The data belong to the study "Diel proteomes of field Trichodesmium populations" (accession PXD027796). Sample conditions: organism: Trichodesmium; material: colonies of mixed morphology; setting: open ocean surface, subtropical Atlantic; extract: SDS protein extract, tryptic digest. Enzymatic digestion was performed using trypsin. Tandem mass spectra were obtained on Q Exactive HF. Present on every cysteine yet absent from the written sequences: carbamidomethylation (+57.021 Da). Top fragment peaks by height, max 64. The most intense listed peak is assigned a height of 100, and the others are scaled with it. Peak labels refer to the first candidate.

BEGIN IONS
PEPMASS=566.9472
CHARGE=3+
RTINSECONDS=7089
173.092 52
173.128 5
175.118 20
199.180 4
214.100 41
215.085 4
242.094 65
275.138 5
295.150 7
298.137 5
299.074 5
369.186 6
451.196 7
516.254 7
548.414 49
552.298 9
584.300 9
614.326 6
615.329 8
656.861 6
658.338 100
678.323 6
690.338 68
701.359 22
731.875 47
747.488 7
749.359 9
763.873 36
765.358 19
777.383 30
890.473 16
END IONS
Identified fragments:
175.118 y_1
451.196 y_3
678.323 y_6
765.358 y_7
584.300 y_10 2+
690.338 y_12 2+
763.873 y_13 2+
173.092 b_2
614.326 y_6-CH4SO
701.359 y_7-CH4SO
552.298 y_10-CH4SO 2+
658.338 y_12-CH4SO 2+
731.875 y_13-CH4SO 2+
369.186 internal PDR
516.254 internal FPDR
First choice: TAFPDRFVSGGIM(ox)ER 0.99
Modifications: oxidation on M13 | Calculated mass: 1697.8195 Da | Explained intensity: 61% | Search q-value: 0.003 | Measured neutral mass: 1697.820 Da | Residues whose order the peaks leave open: T1-A2, P4-D5, R6-V8, G10-I12, M13-E14